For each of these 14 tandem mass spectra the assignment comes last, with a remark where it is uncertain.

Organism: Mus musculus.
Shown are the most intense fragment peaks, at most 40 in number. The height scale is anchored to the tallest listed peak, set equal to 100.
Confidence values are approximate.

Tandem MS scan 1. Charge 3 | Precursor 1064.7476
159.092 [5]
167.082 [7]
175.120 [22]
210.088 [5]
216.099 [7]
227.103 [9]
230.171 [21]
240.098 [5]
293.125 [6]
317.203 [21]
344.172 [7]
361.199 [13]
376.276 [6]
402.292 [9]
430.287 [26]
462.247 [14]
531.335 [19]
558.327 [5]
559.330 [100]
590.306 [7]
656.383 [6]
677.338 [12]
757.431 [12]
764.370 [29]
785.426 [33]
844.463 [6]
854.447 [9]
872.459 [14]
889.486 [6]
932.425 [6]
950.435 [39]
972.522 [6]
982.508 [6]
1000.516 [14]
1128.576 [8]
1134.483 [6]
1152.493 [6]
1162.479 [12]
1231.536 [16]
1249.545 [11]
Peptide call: (+229.16)-SLEPESQQS(+79.97)S(+79.97)AENS(+79.97)PSDGESSQTWR
How sure: 0.55
Next best: (+229.16)-SLEPESQQS(+79.97)SAENS(+79.97)PS(+79.97)DGESSQTWR - 0.15; (+229.16)-SLEPESQQSS(+79.97)AENS(+79.97)PS(+79.97)DGESSQTWR - 0.15; (+229.16)-SLEPESQQS(+79.97)S(+79.97)AENSPS(+79.97)DGESSQTWR - 0.05
Same sequence; the site is what is uncertain.
What each peak is under the best match: 159.092 imm W, 175.120 y1, 216.099 int. SQ, 227.103 int. EP, 230.171 intact tag, 317.203 b1, 344.172 y2-NH3, 361.199 y2, 402.292 a2, 430.287 b2, 462.247 y3, 531.335 a3, 559.330 b3, 590.306 y4, 656.383 b4, 677.338 y5, 757.431 a5, 764.370 y6, 785.426 b5, 844.463 a6, 854.447 b6-H2O, 872.459 b6, 932.425 y8-H2O, 950.435 y8, 972.522 a7, 982.508 b7-H2O, 1000.516 b7, 1128.576 b8, 1134.483 y10-H2O, 1152.493 y10, 1231.536 y11-H2O, 1249.545 y11

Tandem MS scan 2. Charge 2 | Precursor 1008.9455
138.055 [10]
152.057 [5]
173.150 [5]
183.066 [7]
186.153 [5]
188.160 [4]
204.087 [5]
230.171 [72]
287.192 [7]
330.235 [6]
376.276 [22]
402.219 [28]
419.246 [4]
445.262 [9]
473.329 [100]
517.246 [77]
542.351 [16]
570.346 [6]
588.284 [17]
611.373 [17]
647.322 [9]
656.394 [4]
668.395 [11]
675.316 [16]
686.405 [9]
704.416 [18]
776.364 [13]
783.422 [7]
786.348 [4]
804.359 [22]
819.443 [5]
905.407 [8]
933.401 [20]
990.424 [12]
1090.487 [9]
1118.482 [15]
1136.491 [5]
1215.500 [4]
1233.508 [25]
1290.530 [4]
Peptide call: (+229.16)-GDDASEEGQN(+0.98)GSS(+79.97)PK(+229.16)
How sure: 0.95
Monoisotopic mass: 2015.8727 Da; Mass error: +1.9 ppm; Order not fixed by the main ion series: S12-S13
What each peak is: 230.171 intact tag, 287.192 b1, 376.276 y1, 402.219 b2, 473.329 y2, 517.246 b3, 542.351 y3-H3PO4, 588.284 b4, 647.322 a5, 675.316 b5, 686.405 y5-H3PO4, 776.364 a6, 786.348 b6-H2O, 804.359 b6, 905.407 a7, 933.401 b7, 990.424 b8, 1090.487 a9, 1118.482 b9, 1215.500 b10-H2O, 1233.508 b10, 1290.530 b11

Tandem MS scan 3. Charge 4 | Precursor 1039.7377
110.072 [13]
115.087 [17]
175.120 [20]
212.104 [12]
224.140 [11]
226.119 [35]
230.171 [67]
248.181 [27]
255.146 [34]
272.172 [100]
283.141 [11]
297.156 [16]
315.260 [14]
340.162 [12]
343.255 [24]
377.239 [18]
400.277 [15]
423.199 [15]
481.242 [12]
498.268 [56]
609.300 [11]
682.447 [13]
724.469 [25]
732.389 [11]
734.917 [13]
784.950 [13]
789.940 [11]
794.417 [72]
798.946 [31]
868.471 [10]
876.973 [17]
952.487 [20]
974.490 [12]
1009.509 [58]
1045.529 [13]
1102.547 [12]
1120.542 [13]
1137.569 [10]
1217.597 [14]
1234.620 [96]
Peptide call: no reliable match

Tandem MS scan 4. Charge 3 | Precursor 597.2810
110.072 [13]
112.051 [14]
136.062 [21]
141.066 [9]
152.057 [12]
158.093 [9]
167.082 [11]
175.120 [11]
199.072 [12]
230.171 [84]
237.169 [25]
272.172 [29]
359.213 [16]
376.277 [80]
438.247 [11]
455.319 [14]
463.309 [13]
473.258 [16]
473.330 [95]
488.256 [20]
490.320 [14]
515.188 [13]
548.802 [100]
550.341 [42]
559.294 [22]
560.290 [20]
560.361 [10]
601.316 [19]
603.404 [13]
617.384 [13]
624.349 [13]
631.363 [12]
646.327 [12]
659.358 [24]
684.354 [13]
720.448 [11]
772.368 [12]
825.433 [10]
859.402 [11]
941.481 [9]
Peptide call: (+229.16)-EEASS(+79.97)GSESGSPK(+229.16)
How sure: 0.50
Next best: (+229.16)-EEASSGSES(+79.97)GSPK(+229.16) - 0.25; (+229.16)-EEASSGS(+79.97)ESGSPK(+229.16) - 0.20
Same sequence; the site is what is uncertain.
What each peak is under the best match: 230.171 intact tag, 237.169 y2++, 272.172 y3-NH3++, 359.213 b1, 376.277 y1, 455.319 y2-H2O, 473.330 y2, 488.256 b2, 559.294 b3, 560.361 y3, 617.384 y4, 646.327 b4, 772.368 b6-H3PO4, 859.402 b7-H3PO4

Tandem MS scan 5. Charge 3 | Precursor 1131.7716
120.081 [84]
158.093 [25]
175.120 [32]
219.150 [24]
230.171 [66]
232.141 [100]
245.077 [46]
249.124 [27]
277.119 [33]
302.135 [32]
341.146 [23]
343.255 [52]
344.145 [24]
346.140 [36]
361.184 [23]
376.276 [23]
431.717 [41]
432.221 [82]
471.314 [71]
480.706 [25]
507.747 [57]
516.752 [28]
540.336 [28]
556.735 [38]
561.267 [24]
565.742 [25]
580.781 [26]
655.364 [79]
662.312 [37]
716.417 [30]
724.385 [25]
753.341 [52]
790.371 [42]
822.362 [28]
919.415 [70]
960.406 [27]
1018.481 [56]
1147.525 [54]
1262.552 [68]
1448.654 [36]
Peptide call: (+229.16)-LQS(+79.97)DS(+79.97)S(+79.97)S(+79.97)STQVFESVDEVEQTEAEGR
How sure: 0.20
Next best: (+229.16)-LQS(+79.97)DS(+79.97)S(+79.97)SS(+79.97)TQVFESVDEVEQTEAEGR - 0.15; (+229.16)-LQS(+79.97)DS(+79.97)SS(+79.97)S(+79.97)TQVFESVDEVEQTEAEGR - 0.10; (+229.16)-LQS(+79.97)DS(+79.97)S(+79.97)SST(+79.97)QVFESVDEVEQTEAEGR - 0.10
Same sequence; the site is what is uncertain.
What each peak is under the best match: 120.081 imm F, 158.093 y1-NH3, 175.120 y1, 230.171 intact tag, 232.141 y2, 245.077 int. DE, 249.124 int. FE-CO, 277.119 int. FE, 302.135 int. SVD, 343.255 b1, 344.145 int. VDE, 361.184 y3, 432.221 y4, 471.314 b2, 540.336 b3-H3PO4, 561.267 y5, 655.364 b4-H3PO4, 662.312 y6, 753.341 b4, 790.371 y7, 822.362 b5-H3PO4, 919.415 y8, 1018.481 y9, 1147.525 y10, 1262.552 y11, 1448.654 y13

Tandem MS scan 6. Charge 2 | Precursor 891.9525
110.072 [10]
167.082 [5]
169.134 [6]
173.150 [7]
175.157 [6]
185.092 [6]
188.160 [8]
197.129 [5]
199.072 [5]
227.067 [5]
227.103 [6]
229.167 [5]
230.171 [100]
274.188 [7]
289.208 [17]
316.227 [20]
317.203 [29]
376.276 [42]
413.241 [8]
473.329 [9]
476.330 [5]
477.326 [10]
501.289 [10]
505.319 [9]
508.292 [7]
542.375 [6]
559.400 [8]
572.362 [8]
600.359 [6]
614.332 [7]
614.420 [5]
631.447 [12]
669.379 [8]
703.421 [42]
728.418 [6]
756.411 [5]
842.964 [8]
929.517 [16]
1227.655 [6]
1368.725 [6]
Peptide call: (+229.16)-SPSVSS(+79.97)PEPTEK(+229.16)
How sure: 0.65
Next best: (+229.16)-SPSVS(+79.97)SPEPTEK(+229.16) - 0.35
Same sequence; the site is what is uncertain.
What each peak is under the best match: 230.171 intact tag, 289.208 a1, 317.203 b1, 376.276 y1, 501.289 b3, 505.319 y2, 572.362 a4, 600.359 b4, 669.379 b5-H2O, 703.421 y4, 756.411 b6-H3PO4, 842.964 p-H3PO4++, 929.517 y6, 1368.725 y11-H3PO4

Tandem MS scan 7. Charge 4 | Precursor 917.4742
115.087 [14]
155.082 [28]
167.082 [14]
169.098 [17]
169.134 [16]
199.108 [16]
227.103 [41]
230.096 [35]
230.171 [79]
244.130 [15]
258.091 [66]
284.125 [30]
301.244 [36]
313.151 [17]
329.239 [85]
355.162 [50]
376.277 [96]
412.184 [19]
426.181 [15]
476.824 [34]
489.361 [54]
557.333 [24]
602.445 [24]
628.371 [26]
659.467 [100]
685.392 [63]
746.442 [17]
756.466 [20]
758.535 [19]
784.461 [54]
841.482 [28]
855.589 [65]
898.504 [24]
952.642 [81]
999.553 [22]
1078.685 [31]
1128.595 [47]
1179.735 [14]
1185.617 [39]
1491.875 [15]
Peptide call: (+229.16)-VPMAGVGGTEGPEQLPAPC(+57.02)PSQTGS(+79.97)PPVGLIK(+229.16)
How sure: 0.95
Monoisotopic mass: 3665.8604 Da; Mass error: +2.0 ppm; Order not fixed by the main ion series: P2-M3, P12-S25
What each peak is: 155.082 int. GP, 169.098 int. PA, 199.108 int. PE-CO, 227.103 int. PE, 230.096 int. PC(+57.02)-CO, 230.171 intact tag, 258.091 int. PC(+57.02), 284.125 int. EGP, 301.244 a1, 313.151 int. PSQ, 329.239 b1, 355.162 int. PEQ, 376.277 y1, 412.184 int. GPEQ, 426.181 int. PAPC(+57.02), 476.824 y7++, 489.361 y2, 557.333 b3, 602.445 y3, 628.371 b4, 659.467 y4, 685.392 b5, 746.442 y13-H3PO4++, 756.466 a6, 758.535 y5, 784.461 b6, 841.482 b7, 855.589 y6, 898.504 b8, 952.642 y7, 999.553 b9, 1078.685 y9-H3PO4, 1128.595 b10, 1179.735 y10-H3PO4, 1185.617 b11, 1491.875 y13-H3PO4

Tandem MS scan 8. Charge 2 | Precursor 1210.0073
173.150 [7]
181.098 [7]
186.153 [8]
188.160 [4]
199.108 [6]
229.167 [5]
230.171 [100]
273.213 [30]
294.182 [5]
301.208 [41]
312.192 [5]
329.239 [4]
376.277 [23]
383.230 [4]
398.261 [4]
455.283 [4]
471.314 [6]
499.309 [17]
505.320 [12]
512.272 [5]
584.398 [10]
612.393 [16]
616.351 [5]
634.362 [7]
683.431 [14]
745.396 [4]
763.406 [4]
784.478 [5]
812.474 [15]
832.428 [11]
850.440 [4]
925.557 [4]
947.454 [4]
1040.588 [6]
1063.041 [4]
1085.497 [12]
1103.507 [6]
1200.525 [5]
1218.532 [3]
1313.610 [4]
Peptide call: (+229.16)-APTLAELDS(+79.97)S(+79.97)DS(+79.97)EEEK(+229.16)
How sure: 0.99
Monoisotopic mass: 2417.9935 Da; Mass error: +2.7 ppm; Order not fixed by the main ion series: S9-S12
What each peak is: 181.098 int. PT-H2O, 199.108 int. PT, 230.171 intact tag, 273.213 a1, 294.182 int. PTL-H2O, 301.208 b1, 312.192 int. PTL, 376.277 y1, 383.230 int. PTLA, 398.261 b2, 471.314 a3, 499.309 b3, 505.320 y2, 512.272 int. PTLAE, 584.398 a4, 612.393 b4, 616.351 y3-H2O, 634.362 y3, 683.431 b5, 745.396 y4-H2O, 763.406 y4, 784.478 a6, 812.474 b6, 832.428 y5-H3PO4, 925.557 b7, 947.454 y6-H3PO4, 1040.588 b8

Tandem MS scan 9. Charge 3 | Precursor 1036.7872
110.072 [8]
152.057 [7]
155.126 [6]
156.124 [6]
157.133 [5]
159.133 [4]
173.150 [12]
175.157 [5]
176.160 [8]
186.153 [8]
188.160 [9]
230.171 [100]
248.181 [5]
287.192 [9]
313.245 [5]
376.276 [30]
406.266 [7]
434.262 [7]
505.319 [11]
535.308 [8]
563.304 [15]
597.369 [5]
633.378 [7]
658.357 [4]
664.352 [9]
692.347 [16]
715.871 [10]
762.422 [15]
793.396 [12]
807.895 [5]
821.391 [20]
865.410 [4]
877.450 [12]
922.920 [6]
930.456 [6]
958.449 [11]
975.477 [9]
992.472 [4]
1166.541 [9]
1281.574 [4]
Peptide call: (+229.16)-GFEEEHK(+229.16)DS(+79.97)DDDSSDDEQEK(+229.16)
How sure: 0.99
Monoisotopic mass: 3107.3337 Da; Mass error: +2.0 ppm; Order not fixed by the main ion series: S9-D11
What each peak is: 110.072 imm H, 230.171 intact tag, 287.192 b1, 376.276 y1, 406.266 a2, 434.262 b2, 505.319 y2, 535.308 a3, 563.304 b3, 633.378 y3, 658.357 b7++, 664.352 a4, 692.347 b4, 715.871 b8++, 762.422 y4, 793.396 a5, 807.895 b10-H3PO4++, 821.391 b5, 865.410 b11-H3PO4++, 877.450 y5, 922.920 b12-H3PO4++, 930.456 a6, 958.449 b6, 992.472 y6, 1166.541 y8, 1281.574 y9

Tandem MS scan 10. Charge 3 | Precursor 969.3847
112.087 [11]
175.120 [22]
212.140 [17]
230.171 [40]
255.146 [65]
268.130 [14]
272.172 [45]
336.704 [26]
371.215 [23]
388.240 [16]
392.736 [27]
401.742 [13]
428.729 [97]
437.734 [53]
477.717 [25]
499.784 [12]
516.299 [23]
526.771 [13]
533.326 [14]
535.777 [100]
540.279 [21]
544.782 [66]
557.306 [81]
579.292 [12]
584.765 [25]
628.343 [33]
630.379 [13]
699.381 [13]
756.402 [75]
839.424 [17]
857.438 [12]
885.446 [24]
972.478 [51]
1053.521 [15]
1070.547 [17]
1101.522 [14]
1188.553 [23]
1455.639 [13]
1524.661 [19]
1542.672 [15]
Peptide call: (+229.16)-GTQRS(+79.97)DVDSS(+79.97)S(+79.97)ESESEGAAPSTPR
How sure: 0.65
Next best: (+229.16)-GTQRS(+79.97)DVDSSS(+79.97)ES(+79.97)ESEGAAPSTPR - 0.10; (+229.16)-GTQRS(+79.97)DVDSS(+79.97)SES(+79.97)ESEGAAPSTPR - 0.05; (+229.16)-GTQRS(+79.97)DVDS(+79.97)SS(+79.97)ESESEGAAPSTPR - 0.05
Same sequence; the site is what is uncertain.
What each peak is under the best match: 112.087 imm R-NH3, 175.120 y1, 230.171 intact tag, 255.146 y2-NH3, 272.172 y2, 336.704 b4++, 371.215 b5-H3PO4++, 388.240 b2, 428.729 b6-H3PO4++, 477.717 b6++, 516.299 b3, 535.777 b8-H3PO4++, 540.279 y5-NH3, 557.306 y5, 579.292 b9-H3PO4++, 584.765 b8++, 628.343 y6, 699.381 y7, 756.402 y8, 885.446 y9, 972.478 y10, 1070.547 b8-H3PO4, 1101.522 y11, 1188.553 y12

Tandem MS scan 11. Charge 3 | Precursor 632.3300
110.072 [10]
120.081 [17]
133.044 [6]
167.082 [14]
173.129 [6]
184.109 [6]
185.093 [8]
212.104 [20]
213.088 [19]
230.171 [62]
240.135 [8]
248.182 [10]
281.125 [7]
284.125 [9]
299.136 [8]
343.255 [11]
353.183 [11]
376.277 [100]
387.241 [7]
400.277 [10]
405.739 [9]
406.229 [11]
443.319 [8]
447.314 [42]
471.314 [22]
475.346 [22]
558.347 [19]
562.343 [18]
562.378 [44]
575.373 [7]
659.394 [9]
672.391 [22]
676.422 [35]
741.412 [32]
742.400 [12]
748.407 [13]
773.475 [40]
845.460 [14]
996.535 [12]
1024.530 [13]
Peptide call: (+229.16)-LGASNS(+79.97)PGQ(+0.98)PNSVK(+229.16)
How sure: 0.90
Next best: (+229.16)-LGASN(+0.98)S(+79.97)PGQPNSVK(+229.16) - 0.05
Same sequence; the site is what is uncertain.
Monoisotopic mass: 1893.9603 Da; Mass error: +4.1 ppm; Order not fixed by the main ion series: S6-Q9
What each peak is under the best match: 184.109 int. PN-CO, 212.104 int. PN, 230.171 intact tag, 281.125 int. PNS-H2O, 284.125 int. PGQ(+0.98), 299.136 int. PNS, 343.255 b1, 376.277 y1, 387.241 y5++, 400.277 b2, 443.319 a3, 471.314 b3, 475.346 y2, 558.347 b4, 562.378 y3, 659.394 y4-NH3, 672.391 b5, 676.422 y4, 741.412 b6-H3PO4, 773.475 y5, 1024.530 b9-H3PO4

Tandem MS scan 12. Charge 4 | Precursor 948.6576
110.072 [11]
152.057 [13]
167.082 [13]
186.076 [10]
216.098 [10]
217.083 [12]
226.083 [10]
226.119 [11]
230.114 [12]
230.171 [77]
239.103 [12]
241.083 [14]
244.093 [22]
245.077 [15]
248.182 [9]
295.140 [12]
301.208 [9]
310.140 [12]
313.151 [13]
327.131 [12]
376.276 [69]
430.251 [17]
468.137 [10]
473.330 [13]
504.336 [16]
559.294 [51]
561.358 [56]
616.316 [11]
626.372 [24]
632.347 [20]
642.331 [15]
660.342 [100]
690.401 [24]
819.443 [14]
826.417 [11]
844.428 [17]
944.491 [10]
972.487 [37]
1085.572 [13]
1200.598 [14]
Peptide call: none found

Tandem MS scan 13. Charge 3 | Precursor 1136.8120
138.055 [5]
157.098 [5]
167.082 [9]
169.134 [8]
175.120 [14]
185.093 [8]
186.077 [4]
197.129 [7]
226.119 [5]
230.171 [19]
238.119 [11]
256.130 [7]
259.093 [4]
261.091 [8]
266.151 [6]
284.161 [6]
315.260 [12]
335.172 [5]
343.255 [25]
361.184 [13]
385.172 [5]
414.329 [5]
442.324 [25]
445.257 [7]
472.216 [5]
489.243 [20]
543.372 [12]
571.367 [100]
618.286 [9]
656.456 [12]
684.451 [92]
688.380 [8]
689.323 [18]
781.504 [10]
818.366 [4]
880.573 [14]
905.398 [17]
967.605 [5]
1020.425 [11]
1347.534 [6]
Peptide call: (+229.16)-LVELPVSS(+79.97)QPSAEDSDT(+79.97)EDDSEAEQGER
How sure: 0.40
Next best: (+229.16)-LVELPVSSQPS(+79.97)AEDSDT(+79.97)EDDSEAEQGER - 0.15; (+229.16)-LVELPVSSQPSAEDS(+79.97)DT(+79.97)EDDSEAEQGER - 0.15; (+229.16)-LVELPVSS(+79.97)QPSAEDS(+79.97)DTEDDSEAEQGER - 0.10
Same sequence; the site is what is uncertain.
What each peak is under the best match: 157.098 int. PS-CO, 167.082 int. PS-H2O, 169.134 int. PV-CO, 175.120 y1, 185.093 int. PS, 197.129 int. PV, 226.119 int. QP, 230.171 intact tag, 238.119 int. PSA-H2O, 256.130 int. PSA, 266.151 int. PVS-H2O, 284.161 int. PVS, 315.260 a1, 343.255 b1, 361.184 y3, 385.172 int. PSAE, 414.329 a2, 442.324 b2, 472.216 y4-NH3, 489.243 y4, 543.372 a3, 571.367 b3, 618.286 y5, 656.456 a4, 684.451 b4, 689.323 y6, 781.504 b5, 818.366 y7, 880.573 b6, 905.398 y8, 967.605 b7, 1020.425 y9, 1347.534 y12-H3PO4

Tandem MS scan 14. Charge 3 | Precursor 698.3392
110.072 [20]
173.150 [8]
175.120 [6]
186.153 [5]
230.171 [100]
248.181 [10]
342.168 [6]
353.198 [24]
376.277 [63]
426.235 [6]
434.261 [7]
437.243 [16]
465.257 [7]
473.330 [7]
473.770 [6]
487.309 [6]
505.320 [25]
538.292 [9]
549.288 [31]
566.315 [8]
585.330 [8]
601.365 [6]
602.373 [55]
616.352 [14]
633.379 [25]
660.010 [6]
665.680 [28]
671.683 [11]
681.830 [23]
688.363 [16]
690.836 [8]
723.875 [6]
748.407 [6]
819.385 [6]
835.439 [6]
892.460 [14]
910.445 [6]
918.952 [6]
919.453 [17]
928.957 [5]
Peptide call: (+229.16)-GFDRVS(+79.97)TEGSDQEK(+229.16)
How sure: 0.95
Monoisotopic mass: 2091.9880 Da; Mass error: +3.7 ppm; Order not fixed by the main ion series: G1-F2, V5-E8
What each peak is: 230.171 intact tag, 353.198 b4++, 376.277 y1, 434.261 b2, 437.243 b6-H3PO4++, 487.309 y2-H2O, 505.320 y2, 549.288 b3, 616.352 y3-NH3, 633.379 y3, 665.680 p-H3PO4+++, 681.830 b11-H3PO4++, 688.363 b4-NH3, 723.875 y11-H3PO4++, 748.407 y4, 835.439 y5, 892.460 y6